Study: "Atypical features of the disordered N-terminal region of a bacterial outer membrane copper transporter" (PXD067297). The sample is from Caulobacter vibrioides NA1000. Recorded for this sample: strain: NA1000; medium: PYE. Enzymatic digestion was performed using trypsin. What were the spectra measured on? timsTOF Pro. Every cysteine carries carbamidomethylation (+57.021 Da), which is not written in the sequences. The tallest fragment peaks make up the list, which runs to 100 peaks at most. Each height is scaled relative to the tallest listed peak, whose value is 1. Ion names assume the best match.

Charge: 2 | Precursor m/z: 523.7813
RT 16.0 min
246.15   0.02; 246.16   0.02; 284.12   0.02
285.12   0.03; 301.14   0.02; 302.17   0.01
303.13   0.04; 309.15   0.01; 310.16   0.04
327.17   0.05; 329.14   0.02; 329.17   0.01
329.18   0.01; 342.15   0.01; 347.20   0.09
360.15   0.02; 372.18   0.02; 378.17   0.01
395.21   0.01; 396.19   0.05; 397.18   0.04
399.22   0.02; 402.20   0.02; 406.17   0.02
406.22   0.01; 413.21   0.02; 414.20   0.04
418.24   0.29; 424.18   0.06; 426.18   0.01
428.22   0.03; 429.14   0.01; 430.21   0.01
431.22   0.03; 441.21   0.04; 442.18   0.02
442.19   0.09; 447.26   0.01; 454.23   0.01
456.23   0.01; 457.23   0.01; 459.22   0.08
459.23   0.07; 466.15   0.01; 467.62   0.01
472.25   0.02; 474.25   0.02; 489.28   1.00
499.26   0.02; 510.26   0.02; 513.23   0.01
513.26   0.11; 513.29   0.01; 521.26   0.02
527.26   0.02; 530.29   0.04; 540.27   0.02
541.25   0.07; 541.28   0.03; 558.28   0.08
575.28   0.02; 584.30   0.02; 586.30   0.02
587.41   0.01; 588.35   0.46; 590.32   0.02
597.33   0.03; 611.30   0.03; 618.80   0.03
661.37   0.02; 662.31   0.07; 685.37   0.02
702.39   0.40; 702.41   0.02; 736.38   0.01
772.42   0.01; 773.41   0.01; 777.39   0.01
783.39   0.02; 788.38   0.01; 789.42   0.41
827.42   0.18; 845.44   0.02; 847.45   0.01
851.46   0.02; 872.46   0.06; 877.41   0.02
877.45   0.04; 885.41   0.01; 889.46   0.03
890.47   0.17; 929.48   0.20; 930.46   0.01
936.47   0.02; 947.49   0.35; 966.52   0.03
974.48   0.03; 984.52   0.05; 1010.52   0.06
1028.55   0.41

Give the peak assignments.
246.16: y2, 347.20: y3, 418.24: y4, 489.28: y5, 588.35: y6, 702.39: y7, 789.42: y8, 890.47: y9, 947.49: y10, 474.25: y10^2, 459.22: b5, 558.28: b6, 472.25: y5-NH3, 929.48: y10-H2O, 930.46: y10-NH3, 327.17: b4-H2O, 441.21: b5-H2O, 442.19: b5-NH3, 540.27: b6-H2O, 541.25: b6-NH3, 783.39: b9-H2O, 431.22: a5, 530.29: a6, 285.12: int TSN-H2O, 303.13: int TSN, 360.15: int GTSN, 372.18: int SNVA, 402.20: int TSNV

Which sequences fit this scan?
VGTSNVAATAR
Confidence: confident, 99%